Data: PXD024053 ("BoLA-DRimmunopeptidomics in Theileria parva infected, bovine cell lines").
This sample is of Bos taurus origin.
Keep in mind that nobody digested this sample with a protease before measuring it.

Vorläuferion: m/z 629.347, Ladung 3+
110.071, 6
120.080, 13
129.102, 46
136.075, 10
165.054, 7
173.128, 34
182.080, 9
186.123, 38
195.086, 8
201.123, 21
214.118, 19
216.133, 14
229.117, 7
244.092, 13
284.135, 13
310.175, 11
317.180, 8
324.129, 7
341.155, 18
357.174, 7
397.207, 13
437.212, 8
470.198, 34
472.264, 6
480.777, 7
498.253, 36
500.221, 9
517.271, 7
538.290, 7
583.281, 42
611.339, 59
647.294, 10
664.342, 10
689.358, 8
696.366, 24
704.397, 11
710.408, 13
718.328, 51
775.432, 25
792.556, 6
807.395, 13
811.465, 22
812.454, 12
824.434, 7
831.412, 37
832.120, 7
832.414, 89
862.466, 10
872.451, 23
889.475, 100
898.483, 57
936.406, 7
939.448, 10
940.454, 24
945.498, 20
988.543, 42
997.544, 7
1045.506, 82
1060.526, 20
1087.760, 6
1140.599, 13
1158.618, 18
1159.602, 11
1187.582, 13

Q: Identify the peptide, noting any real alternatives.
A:
* SLDKFLANVSTVLTSKY: high

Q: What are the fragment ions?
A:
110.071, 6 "?"
120.080, 13 "imm(F)"
129.102, 46 "?"
136.075, 10 "imm(Y)"
165.054, 7 "?"
173.128, 34 "a2"
182.080, 9 "y1"
186.123, 38 "internal NV-CO"
195.086, 8 "?"
201.123, 21 "b2"
214.118, 19 "internal NV"
216.133, 14 "internal SK"
229.117, 7 "internal LD"
244.092, 13 "?"
284.135, 13 "?"
310.175, 11 "y2"
317.180, 8 "internal TSK"
324.129, 7 "?"
341.155, 18 "?"
357.174, 7 "?"
397.207, 13 "y3"
437.212, 8 "?"
470.198, 34 "?"
472.264, 6 "?"
480.777, 7 "?"
498.253, 36 "y4"
500.221, 9 "?"
517.271, 7 "?"
538.290, 7 "b10^2"
583.281, 42 "?"
611.339, 59 "y5"
647.294, 10 "?"
664.342, 10 "?"
689.358, 8 "?"
696.366, 24 "?"
704.397, 11 "b6"
710.408, 13 "y6"
718.328, 51 "?"
775.432, 25 "b7"
792.556, 6 "?"
807.395, 13 "?"
811.465, 22 "?"
812.454, 12 "?"
824.434, 7 "?"
831.412, 37 "?"
832.120, 7 "?"
832.414, 89 "?"
862.466, 10 "?"
872.451, 23 "b8-NH3"
889.475, 100 "b8"
898.483, 57 "y8"
936.406, 7 "?"
939.448, 10 "?"
940.454, 24 "?"
945.498, 20 "?"
988.543, 42 "b9"
997.544, 7 "y9"
1045.506, 82 "?"
1060.526, 20 "?"
1087.760, 6 "?"
1140.599, 13 "?"
1158.618, 18 "b11-H2O"
1159.602, 11 "b11-NH3"
1187.582, 13 "?"
Probably co-isolated: AGAHYFAIIDQLIEGHQ/3 at m/z 628.32, with 284.14: y2; 341.16: y3; 470.20: y4; 500.22: b5; 583.28: y5; 647.29: b6; 696.37: y6; 718.33: b7; 831.41: b8; 939.45: y8; 1187.58: b11